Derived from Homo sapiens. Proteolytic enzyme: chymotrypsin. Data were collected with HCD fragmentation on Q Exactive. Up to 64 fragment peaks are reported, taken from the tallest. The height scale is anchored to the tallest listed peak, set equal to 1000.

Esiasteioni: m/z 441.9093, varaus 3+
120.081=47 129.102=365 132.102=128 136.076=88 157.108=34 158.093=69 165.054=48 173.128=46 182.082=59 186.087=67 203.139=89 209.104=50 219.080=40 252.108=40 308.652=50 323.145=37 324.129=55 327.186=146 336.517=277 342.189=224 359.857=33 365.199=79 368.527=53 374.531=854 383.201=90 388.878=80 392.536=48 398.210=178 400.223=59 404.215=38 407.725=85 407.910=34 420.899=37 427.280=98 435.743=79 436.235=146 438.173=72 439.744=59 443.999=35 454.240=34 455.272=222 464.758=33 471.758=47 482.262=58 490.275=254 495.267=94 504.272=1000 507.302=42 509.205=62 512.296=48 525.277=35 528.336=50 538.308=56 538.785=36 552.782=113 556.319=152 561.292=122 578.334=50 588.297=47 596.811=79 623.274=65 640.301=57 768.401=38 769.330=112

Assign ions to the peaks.
132.102 = y1, 203.139 = y2, 454.240 = y4, 525.277 = y5, 640.301 = y6, 768.401 = y7, 342.189 = b3, 455.272 = b4, 556.319 = b5, 400.223 = b7++, 435.743 = b8++, 504.272 = b9++, 561.292 = b10++, 596.811 = b11++, 623.274 = y6-NH3, 538.308 = b5-H2O, 495.267 = b9-H2O++, 552.782 = b10-NH3++, 588.297 = b11-NH3++, 427.280 = a4, 436.235 = p-NH3+++, 158.093 = internal QG-CO, 186.087 = internal QG, 209.104 = internal AH, 252.108 = internal HN, 323.145 = internal AHN, 324.129 = internal DAH, 438.173 = internal DAHN

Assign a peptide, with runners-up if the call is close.
RQGLTKDAHNAL
Assignment confidence: almost certain
Competing matches: nothing close

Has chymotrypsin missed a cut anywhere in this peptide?
missed=1; after L4.

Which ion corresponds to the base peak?
The ion b9++ gives the peak at m/z 504.272; it corresponds to the first 9 residues (RQGLTKDAH), charge 2+.

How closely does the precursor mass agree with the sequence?
The theoretical value, m/z 441.9091, yields a relative error of +0.4 ppm.

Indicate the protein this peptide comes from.
Eukaryotic translation initiation factor 3 subunit C-like protein (EIF3CL, B5ME19), residues 623 to 634; the same sequence is also encoded elsewhere (other genes: 1).